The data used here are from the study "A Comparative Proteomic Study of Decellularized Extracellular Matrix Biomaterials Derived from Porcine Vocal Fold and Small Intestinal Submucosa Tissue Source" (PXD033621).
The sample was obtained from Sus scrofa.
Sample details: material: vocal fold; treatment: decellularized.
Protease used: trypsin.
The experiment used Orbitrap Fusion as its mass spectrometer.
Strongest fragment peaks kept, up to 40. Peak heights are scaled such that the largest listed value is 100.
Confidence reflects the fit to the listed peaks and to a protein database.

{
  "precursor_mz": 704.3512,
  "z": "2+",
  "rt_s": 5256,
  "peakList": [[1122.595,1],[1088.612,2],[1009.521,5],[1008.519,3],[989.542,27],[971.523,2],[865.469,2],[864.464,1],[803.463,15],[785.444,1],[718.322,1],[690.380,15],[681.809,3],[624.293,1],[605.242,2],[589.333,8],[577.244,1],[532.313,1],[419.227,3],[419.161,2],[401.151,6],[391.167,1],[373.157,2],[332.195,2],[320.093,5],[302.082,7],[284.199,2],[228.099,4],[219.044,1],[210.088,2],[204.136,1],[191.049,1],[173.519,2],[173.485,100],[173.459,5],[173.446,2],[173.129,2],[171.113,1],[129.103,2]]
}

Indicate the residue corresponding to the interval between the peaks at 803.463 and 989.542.
That is a gap of 186.079, so it matches tryptophan (W) (residue mass 186.079).

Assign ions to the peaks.
204.136 (y2), 332.195 (y4), 419.227 (y5), 532.313 (y6), 589.333 (y7), 690.380 (y8), 803.463 (y9), 989.542 (y10), 1088.612 (y11), 219.044 (b2), 320.093 (b3), 419.161 (b4), 605.242 (b5), 718.322 (b6), 129.103 (y1-H2O), 302.082 (b3-H2O), 401.151 (b4-H2O), 191.049 (a2), 391.167 (a4), 577.244 (a5), 171.113 (internal GL)

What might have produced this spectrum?
1) GC(cm)TVWLTGLSGAGK (high, 99%)

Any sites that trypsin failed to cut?
The peptide contains none.

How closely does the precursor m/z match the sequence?
Theory gives m/z 704.3505; the error is then +1.0 ppm.